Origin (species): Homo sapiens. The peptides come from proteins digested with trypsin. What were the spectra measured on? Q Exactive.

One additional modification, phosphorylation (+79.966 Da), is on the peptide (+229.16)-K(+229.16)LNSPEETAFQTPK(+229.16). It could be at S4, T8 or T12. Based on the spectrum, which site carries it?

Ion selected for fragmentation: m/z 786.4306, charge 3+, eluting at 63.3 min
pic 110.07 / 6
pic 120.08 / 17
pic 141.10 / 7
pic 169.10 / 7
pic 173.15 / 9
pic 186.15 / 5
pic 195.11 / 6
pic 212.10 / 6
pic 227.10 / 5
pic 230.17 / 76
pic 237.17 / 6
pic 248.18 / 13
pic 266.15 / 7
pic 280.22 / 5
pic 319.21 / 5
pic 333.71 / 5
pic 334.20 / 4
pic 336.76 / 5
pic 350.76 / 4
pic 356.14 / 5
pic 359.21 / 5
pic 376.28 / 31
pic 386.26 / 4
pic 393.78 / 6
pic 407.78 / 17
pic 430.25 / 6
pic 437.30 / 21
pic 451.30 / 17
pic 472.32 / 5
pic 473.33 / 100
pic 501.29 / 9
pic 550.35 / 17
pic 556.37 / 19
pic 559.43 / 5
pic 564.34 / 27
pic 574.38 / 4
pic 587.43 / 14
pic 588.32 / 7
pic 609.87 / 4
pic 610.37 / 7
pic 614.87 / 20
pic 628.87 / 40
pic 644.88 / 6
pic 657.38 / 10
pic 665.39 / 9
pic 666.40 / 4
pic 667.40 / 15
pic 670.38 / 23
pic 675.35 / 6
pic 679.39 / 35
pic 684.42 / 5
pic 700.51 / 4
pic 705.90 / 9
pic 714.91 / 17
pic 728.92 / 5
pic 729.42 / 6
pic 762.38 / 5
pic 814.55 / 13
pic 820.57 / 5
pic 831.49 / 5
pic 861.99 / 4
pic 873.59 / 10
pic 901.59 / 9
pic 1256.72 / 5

With the modification on T12 there is a fit to b8++ at 679.39 and b9++ at 714.91; with it on T8 there is not. The assignment to T12 agrees with b6++ at 564.34, b7++ at 628.87 and b8++ at 679.39, while the assignment to S4 does not. The modification is located at T12, i.e. (+229.16)-K(+229.16)LNSPEETAFQT(+79.97)PK(+229.16).

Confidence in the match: very likely
Peaks accounted for:
120.08: imm F
227.10: internal PE
230.17: cleaved tag
237.17: y2++
350.76: b2++
356.14: internal PEE
376.28: y1
407.78: b3++
451.30: b4++
473.33: y2
556.37: y3-H3PO4
559.43: a1
564.34: b6++
587.43: b1
628.87: b7++
670.38: b8-H2O++
679.39: b8++
684.42: y4-H3PO4
700.51: b2
705.90: b9-H2O++
714.91: b9++
814.55: b3
831.49: y5-H3PO4
873.59: a4
901.59: b4
1256.72: b7